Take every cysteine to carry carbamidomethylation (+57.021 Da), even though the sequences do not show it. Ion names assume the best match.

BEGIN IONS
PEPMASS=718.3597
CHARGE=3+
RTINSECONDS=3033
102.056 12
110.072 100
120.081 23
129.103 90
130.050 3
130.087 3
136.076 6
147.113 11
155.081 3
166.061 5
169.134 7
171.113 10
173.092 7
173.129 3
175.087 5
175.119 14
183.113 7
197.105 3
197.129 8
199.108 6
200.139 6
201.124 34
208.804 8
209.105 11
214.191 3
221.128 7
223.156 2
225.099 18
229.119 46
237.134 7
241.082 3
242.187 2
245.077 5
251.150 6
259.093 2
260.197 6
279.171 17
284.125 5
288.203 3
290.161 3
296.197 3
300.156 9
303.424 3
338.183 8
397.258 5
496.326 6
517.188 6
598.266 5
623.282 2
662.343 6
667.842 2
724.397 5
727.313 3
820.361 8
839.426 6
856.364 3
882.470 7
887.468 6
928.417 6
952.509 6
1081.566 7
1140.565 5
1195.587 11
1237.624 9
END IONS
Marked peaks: E immonium 102.056, H immonium 110.072, y1-H2O 129.103, y1-NH3 130.087, y1 147.113, a2 197.105, b2 225.099, y2-H2O 242.187, y2 260.197, b3 338.183, y3 397.258, y4 496.326, b5 598.266, b6 727.313, y8 882.470
Leading candidate: HSLMEEEESAKAEADVHIK
Confidence: good, 90%
Next best: none
Modifications: none | Calculated mass: 2152.0106 Da | Backbone bonds with an ion: 9 of 18 | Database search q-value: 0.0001 | Protein: Microtubule associated protein 1B (MAP1B, A0ABI7Y8G7) | Measured neutral mass: 2152.057 Da | Residues the ladder does not order: H1-S2, M4-E5, E7-K11, A12-D15

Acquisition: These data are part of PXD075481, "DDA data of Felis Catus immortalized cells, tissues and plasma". Taxon: Felis catus. The sample: material: brain tissue; health: healthy. Digested with trypsin. Measured on Q Exactive HF (HCD).